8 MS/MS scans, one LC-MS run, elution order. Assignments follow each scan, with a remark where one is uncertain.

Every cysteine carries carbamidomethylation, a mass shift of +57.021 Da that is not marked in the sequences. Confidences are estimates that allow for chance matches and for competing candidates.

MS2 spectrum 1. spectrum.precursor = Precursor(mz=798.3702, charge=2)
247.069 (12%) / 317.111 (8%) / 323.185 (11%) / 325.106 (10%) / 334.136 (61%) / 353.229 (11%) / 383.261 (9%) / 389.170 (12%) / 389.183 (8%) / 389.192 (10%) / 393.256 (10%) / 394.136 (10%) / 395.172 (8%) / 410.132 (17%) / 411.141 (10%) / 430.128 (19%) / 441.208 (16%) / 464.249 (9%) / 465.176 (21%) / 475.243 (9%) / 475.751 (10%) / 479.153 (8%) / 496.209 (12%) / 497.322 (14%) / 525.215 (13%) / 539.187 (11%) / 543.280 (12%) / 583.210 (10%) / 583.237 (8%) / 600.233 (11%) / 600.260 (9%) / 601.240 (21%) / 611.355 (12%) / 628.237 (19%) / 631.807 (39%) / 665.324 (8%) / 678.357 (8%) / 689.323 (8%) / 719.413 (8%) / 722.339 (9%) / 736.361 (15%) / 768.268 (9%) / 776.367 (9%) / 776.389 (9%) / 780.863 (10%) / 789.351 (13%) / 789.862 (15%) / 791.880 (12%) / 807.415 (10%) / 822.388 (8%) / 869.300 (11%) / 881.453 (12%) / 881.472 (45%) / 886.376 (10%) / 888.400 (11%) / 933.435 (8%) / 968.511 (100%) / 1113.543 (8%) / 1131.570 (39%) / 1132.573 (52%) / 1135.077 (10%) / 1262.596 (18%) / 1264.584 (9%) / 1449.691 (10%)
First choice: AFDMYSGDVNHLVK 90%
Bond coverage: 5 of 13
Ion assignments:
* 881.47 = y8
* 968.51 = y9
* 1131.57 = y10
* 1262.60 = y11
* 631.81 = y11++
* 689.32 = y12++
* 334.14 = b3
* 465.18 = b4
* 628.24 = b5
* 807.42 = y7-NH3
* 475.75 = y9-H2O++
* 1113.54 = y10-H2O
* 869.30 = b8-H2O
* 789.86 = precursor-NH3++
* 394.14 = internal FDM
* 410.13 = internal DMY
* 1132.57 = y10 isotope

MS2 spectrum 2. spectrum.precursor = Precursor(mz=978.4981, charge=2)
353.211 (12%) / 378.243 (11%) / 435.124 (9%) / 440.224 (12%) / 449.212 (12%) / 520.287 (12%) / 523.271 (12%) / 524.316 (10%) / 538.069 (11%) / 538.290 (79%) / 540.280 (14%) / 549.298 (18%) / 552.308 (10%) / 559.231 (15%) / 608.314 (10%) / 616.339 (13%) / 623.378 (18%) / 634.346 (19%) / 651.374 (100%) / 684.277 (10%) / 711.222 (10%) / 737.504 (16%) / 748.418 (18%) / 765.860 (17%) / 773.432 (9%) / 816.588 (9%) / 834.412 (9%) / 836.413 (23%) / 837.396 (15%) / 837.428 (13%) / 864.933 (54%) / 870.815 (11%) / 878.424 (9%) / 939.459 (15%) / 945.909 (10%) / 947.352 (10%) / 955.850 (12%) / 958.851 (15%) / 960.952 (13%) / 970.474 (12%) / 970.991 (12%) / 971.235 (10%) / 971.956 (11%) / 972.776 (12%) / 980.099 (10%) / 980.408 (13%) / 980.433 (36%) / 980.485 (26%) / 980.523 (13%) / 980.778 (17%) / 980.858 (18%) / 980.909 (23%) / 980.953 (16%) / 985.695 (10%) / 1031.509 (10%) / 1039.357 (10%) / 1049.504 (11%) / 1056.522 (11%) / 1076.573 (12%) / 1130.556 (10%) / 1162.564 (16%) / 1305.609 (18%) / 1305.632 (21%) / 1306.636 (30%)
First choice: VQGPGVLPGLDSESASSSIR 90%
Bond coverage: 6 of 19
Ion assignments:
* 549.30 = y5
* 836.41 = y8
* 1305.63 = y13
* 864.93 = y18++
* 538.29 = b6
* 651.37 = b7
* 748.42 = b8
* 520.29 = b6-H2O
* 634.35 = b7-NH3
* 1306.64 = y13 isotope

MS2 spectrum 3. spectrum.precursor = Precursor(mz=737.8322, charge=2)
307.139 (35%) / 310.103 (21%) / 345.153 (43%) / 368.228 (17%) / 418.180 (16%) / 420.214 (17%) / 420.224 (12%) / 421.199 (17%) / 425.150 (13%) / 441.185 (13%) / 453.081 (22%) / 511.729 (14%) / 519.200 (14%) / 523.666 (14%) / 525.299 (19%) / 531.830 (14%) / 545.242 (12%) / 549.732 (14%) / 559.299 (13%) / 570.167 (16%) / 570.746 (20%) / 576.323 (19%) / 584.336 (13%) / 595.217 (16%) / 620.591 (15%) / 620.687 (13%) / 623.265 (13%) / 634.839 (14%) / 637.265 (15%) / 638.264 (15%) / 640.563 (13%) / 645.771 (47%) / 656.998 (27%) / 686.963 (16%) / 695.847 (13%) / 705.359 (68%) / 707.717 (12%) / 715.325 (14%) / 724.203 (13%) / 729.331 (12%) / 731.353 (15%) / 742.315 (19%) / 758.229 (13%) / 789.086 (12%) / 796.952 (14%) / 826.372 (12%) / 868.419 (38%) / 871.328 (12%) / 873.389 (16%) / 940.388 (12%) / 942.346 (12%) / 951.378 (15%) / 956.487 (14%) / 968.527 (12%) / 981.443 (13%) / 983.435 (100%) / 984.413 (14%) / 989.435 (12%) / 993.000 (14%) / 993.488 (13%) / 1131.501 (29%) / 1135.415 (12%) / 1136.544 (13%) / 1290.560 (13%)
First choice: LACFDYGDIICK 99%
Bond coverage: 8 of 11
Ion assignments:
* 307.14 = y2
* 420.22 = y3
* 705.36 = y6
* 868.42 = y7
* 983.44 = y8
* 1290.56 = y10
* 645.77 = y10++
* 345.15 = b3
* 942.35 = b8
* 637.27 = y10-NH3++
* 729.33 = precursor-NH3++

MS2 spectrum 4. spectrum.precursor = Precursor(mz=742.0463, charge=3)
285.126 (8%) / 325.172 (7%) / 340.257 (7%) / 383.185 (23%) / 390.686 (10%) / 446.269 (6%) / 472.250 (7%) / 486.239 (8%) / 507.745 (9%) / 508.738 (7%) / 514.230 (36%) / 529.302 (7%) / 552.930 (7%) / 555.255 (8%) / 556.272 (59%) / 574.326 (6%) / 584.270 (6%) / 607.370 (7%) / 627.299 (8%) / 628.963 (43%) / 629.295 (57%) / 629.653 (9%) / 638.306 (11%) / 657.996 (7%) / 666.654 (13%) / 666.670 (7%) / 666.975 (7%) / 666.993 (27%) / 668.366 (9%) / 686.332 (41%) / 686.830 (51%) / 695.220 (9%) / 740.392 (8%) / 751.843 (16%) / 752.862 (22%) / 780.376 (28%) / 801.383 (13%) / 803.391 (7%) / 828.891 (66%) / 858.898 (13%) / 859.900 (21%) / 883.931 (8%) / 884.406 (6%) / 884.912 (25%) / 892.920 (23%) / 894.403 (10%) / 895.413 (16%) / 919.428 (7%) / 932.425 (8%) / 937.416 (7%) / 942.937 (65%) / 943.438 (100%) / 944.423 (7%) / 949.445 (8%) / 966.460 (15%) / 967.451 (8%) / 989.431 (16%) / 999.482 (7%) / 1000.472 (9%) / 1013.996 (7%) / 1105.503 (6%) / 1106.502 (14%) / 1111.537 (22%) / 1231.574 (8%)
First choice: ILLPADVMPYPPHPPCPPGR 90%
Bond coverage: 9 of 19
Ion assignments:
* 780.38 = y7
* 507.75 = y9++
* 1111.54 = y10
* 556.27 = y10++
* 686.33 = y12++
* 751.84 = y13++
* 801.38 = y14++
* 858.90 = y15++
* 942.94 = y17++
* 628.96 = y17+++
* 999.48 = y18++
* 666.65 = y18+++
* 340.26 = b3
* 285.13 = y5-NH3++
* 629.30 = y11-NH3++
* 514.23 = internal PADVM
* 666.99 = y18+++ isotope
* 686.83 = y12++ isotope
* 943.44 = y17++ isotope

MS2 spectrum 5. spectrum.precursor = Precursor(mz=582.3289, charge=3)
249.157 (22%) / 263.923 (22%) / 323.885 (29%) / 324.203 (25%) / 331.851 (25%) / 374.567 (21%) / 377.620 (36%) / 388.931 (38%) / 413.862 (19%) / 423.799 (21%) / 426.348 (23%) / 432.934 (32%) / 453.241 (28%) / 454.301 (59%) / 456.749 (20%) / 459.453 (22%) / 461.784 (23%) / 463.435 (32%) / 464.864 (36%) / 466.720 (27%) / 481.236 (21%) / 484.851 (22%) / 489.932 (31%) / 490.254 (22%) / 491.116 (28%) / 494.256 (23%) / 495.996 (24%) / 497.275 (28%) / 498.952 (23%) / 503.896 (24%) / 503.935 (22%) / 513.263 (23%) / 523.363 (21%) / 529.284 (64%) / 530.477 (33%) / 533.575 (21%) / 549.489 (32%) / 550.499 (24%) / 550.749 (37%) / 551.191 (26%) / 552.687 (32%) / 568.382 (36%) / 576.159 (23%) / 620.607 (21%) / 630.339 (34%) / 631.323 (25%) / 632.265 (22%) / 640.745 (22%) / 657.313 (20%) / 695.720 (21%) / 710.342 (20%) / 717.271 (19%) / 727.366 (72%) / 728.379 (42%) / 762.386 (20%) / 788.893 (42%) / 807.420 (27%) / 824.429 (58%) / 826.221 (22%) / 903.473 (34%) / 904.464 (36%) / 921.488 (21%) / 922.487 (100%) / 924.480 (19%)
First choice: LINLLQEPPPTWAPR 90%
Bond coverage: 5 of 14
Ion assignments:
* 529.28 = y4
* 630.34 = y5
* 824.43 = y7
* 921.49 = y8
* 454.30 = b4
* 807.42 = y7-NH3
* 903.47 = y8-H2O
* 904.46 = y8-NH3

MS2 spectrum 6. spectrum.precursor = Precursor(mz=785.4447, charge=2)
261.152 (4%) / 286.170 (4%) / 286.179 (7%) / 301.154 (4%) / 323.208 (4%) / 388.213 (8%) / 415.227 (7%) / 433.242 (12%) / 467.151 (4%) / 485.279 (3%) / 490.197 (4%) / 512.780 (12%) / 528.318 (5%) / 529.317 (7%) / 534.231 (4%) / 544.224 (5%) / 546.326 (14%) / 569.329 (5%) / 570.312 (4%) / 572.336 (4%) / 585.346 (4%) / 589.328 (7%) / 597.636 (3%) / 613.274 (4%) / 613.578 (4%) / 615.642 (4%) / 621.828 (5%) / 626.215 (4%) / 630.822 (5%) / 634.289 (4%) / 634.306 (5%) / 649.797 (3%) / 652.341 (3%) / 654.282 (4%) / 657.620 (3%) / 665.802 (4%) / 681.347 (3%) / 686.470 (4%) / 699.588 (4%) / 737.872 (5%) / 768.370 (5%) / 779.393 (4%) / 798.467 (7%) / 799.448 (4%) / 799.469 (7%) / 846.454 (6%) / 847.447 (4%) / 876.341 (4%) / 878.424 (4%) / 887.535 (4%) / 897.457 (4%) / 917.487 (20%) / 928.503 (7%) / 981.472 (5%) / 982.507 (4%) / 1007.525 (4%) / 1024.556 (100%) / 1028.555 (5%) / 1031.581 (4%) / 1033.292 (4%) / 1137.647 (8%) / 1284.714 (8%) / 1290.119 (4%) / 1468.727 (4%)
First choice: SVVFLPEPLLNDVK 90%
Bond coverage: 4 of 13
Ion assignments:
* 798.47 = y7
* 1024.56 = y9
* 512.78 = y9++
* 1137.65 = y10
* 569.33 = y10++
* 1284.71 = y11
* 433.24 = b4
* 546.33 = b5
* 528.32 = b5-H2O
* 799.47 = y7 isotope

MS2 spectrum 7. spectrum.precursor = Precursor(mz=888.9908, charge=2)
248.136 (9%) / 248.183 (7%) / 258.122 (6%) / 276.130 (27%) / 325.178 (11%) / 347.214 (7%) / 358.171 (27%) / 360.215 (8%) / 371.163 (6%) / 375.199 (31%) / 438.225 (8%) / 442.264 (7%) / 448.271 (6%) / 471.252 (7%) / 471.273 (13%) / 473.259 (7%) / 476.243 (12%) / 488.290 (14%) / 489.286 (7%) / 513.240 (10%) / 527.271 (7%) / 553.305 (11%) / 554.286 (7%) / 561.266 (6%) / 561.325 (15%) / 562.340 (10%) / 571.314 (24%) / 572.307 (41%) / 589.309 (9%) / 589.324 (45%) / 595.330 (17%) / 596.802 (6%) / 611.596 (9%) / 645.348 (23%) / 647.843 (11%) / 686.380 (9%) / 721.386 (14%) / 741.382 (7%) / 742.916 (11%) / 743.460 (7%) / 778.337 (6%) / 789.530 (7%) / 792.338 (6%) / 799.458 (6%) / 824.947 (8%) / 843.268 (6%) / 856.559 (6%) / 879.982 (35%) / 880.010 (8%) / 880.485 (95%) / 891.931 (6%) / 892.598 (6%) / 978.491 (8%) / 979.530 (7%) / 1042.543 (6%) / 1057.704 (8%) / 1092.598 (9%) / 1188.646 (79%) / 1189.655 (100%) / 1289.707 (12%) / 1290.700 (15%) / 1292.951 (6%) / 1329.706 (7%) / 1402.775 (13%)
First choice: QFVLTPLGSLSWTTVK 99%
Bond coverage: 9 of 15
Ion assignments:
* 448.27 = y4
* 721.39 = y6
* 1188.65 = y11
* 1289.71 = y12
* 645.35 = y12++
* 1402.78 = y13
* 824.95 = y15++
* 276.13 = b2
* 375.20 = b3
* 488.29 = b4
* 589.32 = b5
* 686.38 = b6
* 799.46 = b7
* 1329.71 = b12
* 742.92 = y14-NH3++
* 258.12 = b2-H2O
* 358.17 = b3-NH3
* 471.25 = b4-NH3
* 571.31 = b5-H2O
* 572.31 = b5-NH3
* 248.14 = a2
* 879.98 = precursor-H2O++
* 880.49 = precursor-NH3++
* 1189.66 = y11 isotope
* 1290.70 = y12 isotope

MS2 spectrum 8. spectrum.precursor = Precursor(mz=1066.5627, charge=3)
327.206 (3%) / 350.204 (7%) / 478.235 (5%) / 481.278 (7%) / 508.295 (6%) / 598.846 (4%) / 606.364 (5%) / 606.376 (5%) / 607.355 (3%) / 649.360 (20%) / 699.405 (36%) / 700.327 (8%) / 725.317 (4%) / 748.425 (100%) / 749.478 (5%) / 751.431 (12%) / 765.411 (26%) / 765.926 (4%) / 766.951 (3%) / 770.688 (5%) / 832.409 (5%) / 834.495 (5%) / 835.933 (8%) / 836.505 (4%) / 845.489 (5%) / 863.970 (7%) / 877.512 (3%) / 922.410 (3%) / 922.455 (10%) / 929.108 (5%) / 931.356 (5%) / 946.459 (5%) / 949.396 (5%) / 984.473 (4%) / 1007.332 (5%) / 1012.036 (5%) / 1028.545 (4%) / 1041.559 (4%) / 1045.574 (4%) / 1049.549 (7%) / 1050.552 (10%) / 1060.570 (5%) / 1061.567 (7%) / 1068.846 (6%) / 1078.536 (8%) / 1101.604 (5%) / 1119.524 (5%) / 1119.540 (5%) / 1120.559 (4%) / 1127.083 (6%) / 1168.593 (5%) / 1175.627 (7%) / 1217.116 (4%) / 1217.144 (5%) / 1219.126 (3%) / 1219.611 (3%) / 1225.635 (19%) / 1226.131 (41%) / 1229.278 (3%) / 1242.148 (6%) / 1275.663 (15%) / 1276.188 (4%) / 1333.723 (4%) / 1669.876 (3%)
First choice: AAPAPAAVVPPTGPGM[+15.9949]APVPTGVFTDIPISNIR 60%; or another sequence or form 40%
Ion assignments:
* 699.41 = y6
* 350.20 = y6++
* 1028.55 = y9
* 1175.63 = y10
* 765.41 = y14++
* 1049.55 = y20++
* 1225.64 = y24++
* 649.36 = b8
* 748.43 = b9
* 845.49 = b10
* 1168.59 = y23-NH3++
* 1217.12 = y24-NH3++
* 1060.57 = precursor-H2O+++
* 1226.13 = y24++ isotope

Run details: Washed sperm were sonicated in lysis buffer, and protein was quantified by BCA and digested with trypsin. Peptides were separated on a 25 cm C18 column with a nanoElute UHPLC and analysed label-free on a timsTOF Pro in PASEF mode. The sample: organism: Macaca fascicularis; material: sperm. Cleavage enzyme: trypsin. The experiment used timsTOF Pro as its mass spectrometer.